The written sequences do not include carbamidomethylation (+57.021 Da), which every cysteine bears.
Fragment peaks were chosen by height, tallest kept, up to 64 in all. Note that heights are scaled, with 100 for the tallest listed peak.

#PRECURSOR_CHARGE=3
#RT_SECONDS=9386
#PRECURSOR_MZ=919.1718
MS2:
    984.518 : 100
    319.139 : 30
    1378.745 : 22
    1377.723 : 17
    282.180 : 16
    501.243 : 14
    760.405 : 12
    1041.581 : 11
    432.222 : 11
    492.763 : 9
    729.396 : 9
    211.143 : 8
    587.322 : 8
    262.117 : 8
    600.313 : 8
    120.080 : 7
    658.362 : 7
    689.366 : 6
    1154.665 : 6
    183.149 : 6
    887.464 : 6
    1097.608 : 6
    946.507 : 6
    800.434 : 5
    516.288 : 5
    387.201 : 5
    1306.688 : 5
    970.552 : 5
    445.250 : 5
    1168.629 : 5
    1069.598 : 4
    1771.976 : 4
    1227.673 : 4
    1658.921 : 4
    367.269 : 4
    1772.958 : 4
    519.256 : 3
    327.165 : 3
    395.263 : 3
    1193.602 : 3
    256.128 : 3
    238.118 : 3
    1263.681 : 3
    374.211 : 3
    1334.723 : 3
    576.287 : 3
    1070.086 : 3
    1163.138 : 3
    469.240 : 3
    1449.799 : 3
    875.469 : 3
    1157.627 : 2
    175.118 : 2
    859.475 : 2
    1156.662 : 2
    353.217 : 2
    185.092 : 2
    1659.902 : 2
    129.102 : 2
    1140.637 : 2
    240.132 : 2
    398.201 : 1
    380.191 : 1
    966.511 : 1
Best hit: [Carbamyl]-AFGLSVPNVHGALAPLAIPSAAAAAAAAGR
How sure: very strong, 99%
Lower-ranked matches: nothing close
PTMs: carbamylation on the N-terminus; Chemical formula: C123H199N37O35; Precursor error: +0.2 ppm; Bond coverage: 20 of 29; Neutral mass: 2754.494 Da; Residues whose order the peaks leave open: A1-F2, P7-A12, P15-L16, A27-G29
Annotated peaks: {"120.08": "imm(F)", "175.12": "y1", "183.15": "int. PL-CO", "185.09": "int. PS", "211.14": "int. PL", "238.12": "int. PSA-H2O", "256.13": "int. PSA", "262.12": "b2", "282.18": "int. LAP", "319.14": "b3", "327.17": "int. PSAA", "353.22": "int. ALAP", "374.21": "y4", "395.26": "int. LAPL", "398.20": "int. SVPN", "432.22": "b4", "445.25": "y5", "469.24": "int. PSAAAA", "492.76": "y12++", "501.24": "b5-H2O", "516.29": "y6", "519.26": "b5", "576.29": "int. PNVHGA", "587.32": "y7", "600.31": "b6-H2O", "658.36": "y8", "689.37": "b14++", "729.40": "y9", "800.43": "y10", "887.46": "y11", "966.51": "y12-H2O", "984.52": "y12", "1069.60": "y24++", "1097.61": "y13", "1168.63": "y14", "1193.60": "b12", "1306.69": "b13", "1377.72": "b14", "1449.80": "y17", "1771.98": "b18"}

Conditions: The origin of the sample is Homo sapiens. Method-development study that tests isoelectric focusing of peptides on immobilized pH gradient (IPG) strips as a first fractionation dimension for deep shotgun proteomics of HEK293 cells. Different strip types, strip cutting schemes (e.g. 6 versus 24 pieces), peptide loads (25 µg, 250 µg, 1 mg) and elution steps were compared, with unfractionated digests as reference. Sample details: run type: fraction series; strain: HEK293; material: cells; dose: 1 mg peptide; fraction: 06. Fragmented using HCD.